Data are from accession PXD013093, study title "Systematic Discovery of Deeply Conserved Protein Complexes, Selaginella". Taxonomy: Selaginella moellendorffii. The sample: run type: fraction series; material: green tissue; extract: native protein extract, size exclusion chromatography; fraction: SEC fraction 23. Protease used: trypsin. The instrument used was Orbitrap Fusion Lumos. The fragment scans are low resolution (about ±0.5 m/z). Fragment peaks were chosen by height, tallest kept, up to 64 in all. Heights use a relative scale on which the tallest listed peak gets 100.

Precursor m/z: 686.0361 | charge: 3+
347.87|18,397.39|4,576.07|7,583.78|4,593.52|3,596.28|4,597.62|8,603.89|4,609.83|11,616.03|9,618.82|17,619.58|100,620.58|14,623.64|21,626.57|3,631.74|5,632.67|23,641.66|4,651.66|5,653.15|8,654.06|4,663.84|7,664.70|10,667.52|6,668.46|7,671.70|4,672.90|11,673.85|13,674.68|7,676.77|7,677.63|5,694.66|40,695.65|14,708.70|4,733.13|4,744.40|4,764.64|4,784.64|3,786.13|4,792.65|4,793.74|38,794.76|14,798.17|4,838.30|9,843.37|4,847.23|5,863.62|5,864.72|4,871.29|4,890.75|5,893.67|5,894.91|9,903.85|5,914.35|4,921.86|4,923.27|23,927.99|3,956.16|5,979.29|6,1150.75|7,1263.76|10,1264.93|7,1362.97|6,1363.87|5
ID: SYIGMGYYNTIVPPVILR (probable, 90%)
Chemical formula: C97H150N22O25S | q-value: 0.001 | Measured neutral mass: 2055.086 Da
Labelled peaks: 694.66 -> y6, 793.74 -> y7, 632.67 -> b11^2, 623.64 -> b11-H2O^2, 347.87 -> y6^2, 794.76 -> y7 M+1, 695.65 -> y6 M+1, 672.90 -> b12-H2O^2, 1263.76 -> b11, 894.91 -> y16-H2O^2, 838.30 -> y15-H2O^2, 597.62 -> y5, 1150.75 -> b10, 576.07 -> b10^2, 1264.93 -> b11 M+1, 847.23 -> y15^2, 903.85 -> y16^2